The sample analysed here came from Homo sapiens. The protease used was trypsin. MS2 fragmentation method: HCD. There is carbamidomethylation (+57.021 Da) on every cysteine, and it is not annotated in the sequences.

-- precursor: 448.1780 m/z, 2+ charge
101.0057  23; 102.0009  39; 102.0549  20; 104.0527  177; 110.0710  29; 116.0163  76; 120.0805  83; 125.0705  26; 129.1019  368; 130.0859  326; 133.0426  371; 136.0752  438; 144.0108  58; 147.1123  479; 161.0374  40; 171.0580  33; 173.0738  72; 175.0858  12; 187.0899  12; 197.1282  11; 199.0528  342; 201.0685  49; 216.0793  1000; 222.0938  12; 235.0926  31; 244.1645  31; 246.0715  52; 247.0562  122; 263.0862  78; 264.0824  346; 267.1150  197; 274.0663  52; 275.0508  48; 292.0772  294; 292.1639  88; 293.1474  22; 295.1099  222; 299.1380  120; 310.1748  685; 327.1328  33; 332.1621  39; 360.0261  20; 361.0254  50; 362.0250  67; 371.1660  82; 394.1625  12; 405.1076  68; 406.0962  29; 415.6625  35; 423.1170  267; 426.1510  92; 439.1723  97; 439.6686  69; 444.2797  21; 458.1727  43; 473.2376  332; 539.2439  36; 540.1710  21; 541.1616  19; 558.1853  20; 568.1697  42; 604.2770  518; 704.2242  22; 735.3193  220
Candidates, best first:
- CMMYYK	0.99
Modifications: only the fixed ones; Calculated monoisotopic mass: 894.3438 Da; Precursor error: -2.6 ppm; Protein's organism: Homo sapiens; Observed mass: 894.341 Da; Order taken from the database: none
Matched peaks:
147.1123	y1
310.1748	y2
473.2376	y3
604.2770	y4
735.3193	y5
292.0772	b2
423.1170	b3
129.1019	y1-H2O
130.0859	y1-NH3
292.1639	y2-H2O
293.1474	y2-NH3
274.0663	b2-H2O
405.1076	b3-H2O
568.1697	b4-H2O
133.0426	a1
264.0824	a2
439.1723	parent-H2O(2+)
439.6686	parent-NH3(2+)
235.0926	internal MM-CO
263.0862	internal MM
267.1150	internal MY-CO
295.1099	internal MY
299.1380	internal YY-CO
327.1328	internal YY
426.1510	internal MMY
458.1727	internal MYY
104.0527	imm M
136.0752	imm Y